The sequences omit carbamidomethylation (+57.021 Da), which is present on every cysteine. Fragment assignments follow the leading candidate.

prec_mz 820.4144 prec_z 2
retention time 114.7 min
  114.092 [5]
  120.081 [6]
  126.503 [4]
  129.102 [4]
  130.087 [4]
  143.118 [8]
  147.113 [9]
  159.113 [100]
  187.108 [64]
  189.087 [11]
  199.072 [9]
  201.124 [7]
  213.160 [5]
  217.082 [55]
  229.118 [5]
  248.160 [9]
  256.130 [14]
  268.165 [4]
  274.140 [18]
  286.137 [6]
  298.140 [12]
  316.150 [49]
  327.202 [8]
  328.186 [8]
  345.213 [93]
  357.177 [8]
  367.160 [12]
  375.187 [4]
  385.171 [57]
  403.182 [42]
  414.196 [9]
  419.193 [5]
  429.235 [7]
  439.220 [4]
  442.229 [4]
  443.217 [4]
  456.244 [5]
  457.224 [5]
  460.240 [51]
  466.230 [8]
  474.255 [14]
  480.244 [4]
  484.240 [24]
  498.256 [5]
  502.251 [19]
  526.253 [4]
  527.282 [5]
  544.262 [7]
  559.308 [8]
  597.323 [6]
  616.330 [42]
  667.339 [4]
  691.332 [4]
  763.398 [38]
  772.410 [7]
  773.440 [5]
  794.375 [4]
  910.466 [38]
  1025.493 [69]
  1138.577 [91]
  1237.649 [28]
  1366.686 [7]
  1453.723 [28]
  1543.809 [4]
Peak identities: 147.11 y1, 248.16 y2, 345.21 y3, 460.24 y4, 559.31 y5, 616.33 y6, 763.40 y7, 910.47 y8, 1025.49 y9, 1138.58 y10, 1237.65 y11, 1366.69 y12, 1453.72 y13, 187.11 b2, 274.14 b3, 403.18 b4, 502.25 b5, 129.10 y1-H2O, 130.09 y1-NH3, 327.20 y3-H2O, 328.19 y3-NH3, 442.23 y4-H2O, 443.22 y4-NH3, 256.13 b3-H2O, 385.17 b4-H2O, 484.24 b5-H2O, 597.32 b6-H2O, 159.11 a2, 375.19 a4, 474.26 a5, 189.09 int. SE-CO, 199.07 int. SE-H2O, 201.12 int. EV-CO, 213.16 int. VL, 217.08 int. SE, 229.12 int. EV, 298.14 int. VSE-H2O, 316.15 int. VSE, 419.19 int. FGVD, 429.24 int. SEVL, 120.08 imm(F)
Call: SVSEVLDFFGVDPTK
Conf.: 0.99
PTMs: none
Chemical formula: C75H114N16O25
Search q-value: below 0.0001
Order not fixed by the main ion series: S1-V2

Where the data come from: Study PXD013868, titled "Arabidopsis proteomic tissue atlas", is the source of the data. Source species: Arabidopsis thaliana. Atlas of the proteome and phosphoproteome of 30 tissues of Arabidopsis thaliana Col-0, with protein complex profiling by size-exclusion chromatography in leaf, flower and root, and a seed protein chase experiment with cycloheximide or MG132 over 8 to 24 h. Each sample was deeply fractionated offline, so runs are fractions of samples. Recorded for this sample: strain: Columbia-0; genotype: wild type. Protease: trypsin. How were the spectra acquired? On Q Exactive HF, using HCD.